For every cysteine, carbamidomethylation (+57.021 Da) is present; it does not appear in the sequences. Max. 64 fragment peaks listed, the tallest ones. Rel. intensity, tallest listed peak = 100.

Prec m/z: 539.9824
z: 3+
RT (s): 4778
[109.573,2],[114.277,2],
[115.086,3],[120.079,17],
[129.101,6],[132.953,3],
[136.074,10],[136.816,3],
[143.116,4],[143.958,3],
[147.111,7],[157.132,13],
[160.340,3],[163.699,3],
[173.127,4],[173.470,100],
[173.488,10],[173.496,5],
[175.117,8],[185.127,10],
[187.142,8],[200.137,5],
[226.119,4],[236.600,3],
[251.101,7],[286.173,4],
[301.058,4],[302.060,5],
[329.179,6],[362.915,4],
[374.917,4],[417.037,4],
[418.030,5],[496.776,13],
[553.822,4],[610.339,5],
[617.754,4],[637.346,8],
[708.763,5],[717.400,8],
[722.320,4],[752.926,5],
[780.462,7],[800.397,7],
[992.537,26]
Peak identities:
m/z 175.117: y1+
m/z 780.462: y6+
m/z 992.537: y8+
m/z 496.776: y8++
m/z 610.339: y10++
m/z 717.400: y12++
m/z 752.926: y13++
m/z 185.127: b2+
m/z 286.173: b3+
m/z 157.132: a2+
m/z 329.179: int(TLN)
Ranking:
  IATLNLPDHLELLR: 99%
Formula: C73H124N20O21 | Theoretical neutral mass: 1616.9250 Da | Share of listed intensity explained: 28% | Bonds covered: 7 of 13 | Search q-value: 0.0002 | Observed mass: 1616.925 Da

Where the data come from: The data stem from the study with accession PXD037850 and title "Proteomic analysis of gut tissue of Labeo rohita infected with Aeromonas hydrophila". Species sampled: Labeo rohita. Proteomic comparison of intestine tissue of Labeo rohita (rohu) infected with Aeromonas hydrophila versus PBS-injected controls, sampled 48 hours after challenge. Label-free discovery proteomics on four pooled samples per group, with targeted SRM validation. Recorded for this sample: material: intestine tissue; treatment: vehicle (PBS injection); time: 48 hours post infection. Protein cleavage by trypsin. Mass spectrometer: Orbitrap Fusion. Fragmentation method: HCD.